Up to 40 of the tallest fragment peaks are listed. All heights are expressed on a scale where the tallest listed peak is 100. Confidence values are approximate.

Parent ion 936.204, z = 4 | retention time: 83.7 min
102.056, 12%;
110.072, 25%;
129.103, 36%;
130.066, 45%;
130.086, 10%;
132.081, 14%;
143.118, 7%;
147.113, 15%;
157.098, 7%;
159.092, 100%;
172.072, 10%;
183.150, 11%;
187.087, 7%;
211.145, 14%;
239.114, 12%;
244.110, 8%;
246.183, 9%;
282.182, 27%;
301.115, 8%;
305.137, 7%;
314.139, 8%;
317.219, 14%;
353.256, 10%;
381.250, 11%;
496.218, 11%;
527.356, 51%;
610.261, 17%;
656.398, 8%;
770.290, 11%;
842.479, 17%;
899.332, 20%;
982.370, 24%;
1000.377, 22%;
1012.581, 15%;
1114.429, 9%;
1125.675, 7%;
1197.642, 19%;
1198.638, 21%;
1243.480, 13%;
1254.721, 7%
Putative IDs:
#1 HTQENC[+57.0215]ETWGVNGETGTLVDMKELGIWEPLAVK (99%)
Mods: carbamidomethylation on C6
Molecular formula: C163H253N43O54S2
Explained intensity: 79%
Cleavages seen: 16 of 32
Precursor neutral mass: 3740.787 Da
Fragment annotation:
* 147.113 = y1 +K
* 246.183 = y2 +V
* 317.219 = y3 +A
* 527.356 = y5 +PL
* 656.398 = y6 +E
* 842.479 = y7 +W
* 1012.581 = y9 +GI
* 1125.675 = y10 +L
* 1254.721 = y11 +E
* 239.114 = b2 +HT
* 496.218 = b4 +QE
* 610.261 = b5 +N
* 770.290 = b6 +C[+57.0215]
* 899.332 = b7 +E
* 1000.377 = b8 +T
* 1243.480 = b10 +WG
* 129.103 = y1-H2O
* 130.086 = y1-NH3
* 982.370 = b8-H2O
* 157.098 = int(GV)
* 172.072 = int(NG)
* 183.150 = int(PL-CO)
* 211.145 = int(PL)
* 244.110 = int(WG)
* 282.182 = int(PLA)
* 301.115 = int(NGE)
* 381.250 = int(PLAV)
* 102.056 = imm(E)
* 110.072 = imm(H)
* 159.092 = imm(W)

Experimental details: Sample from Homo sapiens. Recorded for this sample: strain: HCT116; material: cultured cells; extract: cytoplasmic fraction; treatment: untreated; method: shotgun LC-MS/MS, Q Exactive. Digestion: trypsin. Fragmentation method: HCD.